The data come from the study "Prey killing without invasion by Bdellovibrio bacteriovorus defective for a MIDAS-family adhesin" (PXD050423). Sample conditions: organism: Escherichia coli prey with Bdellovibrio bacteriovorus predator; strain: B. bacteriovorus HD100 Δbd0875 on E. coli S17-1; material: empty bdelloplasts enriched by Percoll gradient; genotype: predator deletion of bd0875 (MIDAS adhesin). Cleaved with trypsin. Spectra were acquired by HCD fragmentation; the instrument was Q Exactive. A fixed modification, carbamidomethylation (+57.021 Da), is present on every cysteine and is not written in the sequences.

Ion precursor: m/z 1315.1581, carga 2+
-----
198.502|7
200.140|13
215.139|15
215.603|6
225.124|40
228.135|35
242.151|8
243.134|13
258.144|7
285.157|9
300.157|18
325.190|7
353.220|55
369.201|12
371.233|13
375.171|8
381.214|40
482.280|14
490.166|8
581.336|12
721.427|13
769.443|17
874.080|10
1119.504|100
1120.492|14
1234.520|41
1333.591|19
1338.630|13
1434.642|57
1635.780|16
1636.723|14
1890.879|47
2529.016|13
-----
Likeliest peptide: ELGVINIGGAGTITVDGQCYEIGHR
Confidence: 90%
Modifications: only the fixed ones
Calculated mass: 2628.2966 Da
Bonds covered: 9 of 24
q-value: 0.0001
Measured neutral mass: 2628.302 Da
Residues whose order the peaks leave open: E1-L2, V4-I7, G8-I13, G17-E21, G23-R25
Assignments:
-----
198.502|7 (none)
200.140|13 (internal IN-CO)
215.139|15 (a_2)
215.603|6 (none)
225.124|40 (b_2-H2O)
228.135|35 (internal IN)
242.151|8 (none)
243.134|13 (b_2)
258.144|7 (none)
285.157|9 (internal NIG)
300.157|18 (b_3)
325.190|7 (none)
353.220|55 (none)
369.201|12 (y_3)
371.233|13 (none)
375.171|8 (none)
381.214|40 (b_4-H2O)
482.280|14 (y_4)
490.166|8 (none)
581.336|12 (none)
721.427|13 (b_7-H2O)
769.443|17 (none)
874.080|10 (none)
1119.504|100 (y_9)
1120.492|14 (none)
1234.520|41 (y_10)
1333.591|19 (y_11)
1338.630|13 (none)
1434.642|57 (y_12)
1635.780|16 (none)
1636.723|14 (none)
1890.879|47 (y_18)
2529.016|13 (none)
-----